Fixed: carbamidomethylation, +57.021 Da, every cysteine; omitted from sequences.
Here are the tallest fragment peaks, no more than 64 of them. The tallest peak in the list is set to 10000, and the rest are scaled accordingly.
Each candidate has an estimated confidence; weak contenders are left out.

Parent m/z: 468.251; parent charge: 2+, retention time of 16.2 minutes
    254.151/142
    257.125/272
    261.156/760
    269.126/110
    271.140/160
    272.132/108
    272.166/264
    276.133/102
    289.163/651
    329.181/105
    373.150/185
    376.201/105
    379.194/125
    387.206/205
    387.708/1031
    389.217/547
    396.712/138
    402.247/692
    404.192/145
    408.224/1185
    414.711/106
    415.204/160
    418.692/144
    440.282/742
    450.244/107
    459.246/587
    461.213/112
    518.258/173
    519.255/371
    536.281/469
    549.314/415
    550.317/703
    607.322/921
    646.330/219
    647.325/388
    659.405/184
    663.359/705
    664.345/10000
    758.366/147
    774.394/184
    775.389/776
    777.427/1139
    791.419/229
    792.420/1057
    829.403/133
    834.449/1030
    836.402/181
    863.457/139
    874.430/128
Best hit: TGIGAQFGGK (very high, 99%)
Modified residues: none | Intensity explained: 62% | Cleavages seen: 7 of 9 | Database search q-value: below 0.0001 | Source protein: Fumarate hydratase class I (fumB, Q1D7K8) | Protein positions: 305-314 | Protein's organism: Myxococcus xanthus | Measured neutral mass: 934.487 Da | Stretches of unproven order: G8-K10
Fragment ions: {"y3+": 261.156, "y4+": 408.224, "y5+": 536.281, "y6+": 607.322, "y7+": 664.345, "y8+": 777.427, "y8++": 389.217, "y9+": 834.449, "b4+": 329.181, "y5-NH3+": 519.255, "b3-H2O+": 254.151, "precursor-H2O++": 459.246, "int. GAQ": 257.125, "int. QF": 276.133, "int. GAQF": 404.192}
Probable second peptide in the scan: AAQNFLNR [z=2] - b3+ 271.140, y2+ 289.163, y3+ 402.247, y4+ 549.314, y5+ 663.359, y6+ 791.419

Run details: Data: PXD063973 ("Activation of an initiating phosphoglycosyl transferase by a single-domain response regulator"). The sample comes from Myxococcus xanthus DK 1622. Cleavage enzyme: trypsin. These are HCD spectra acquired on Orbitrap Exploris 480.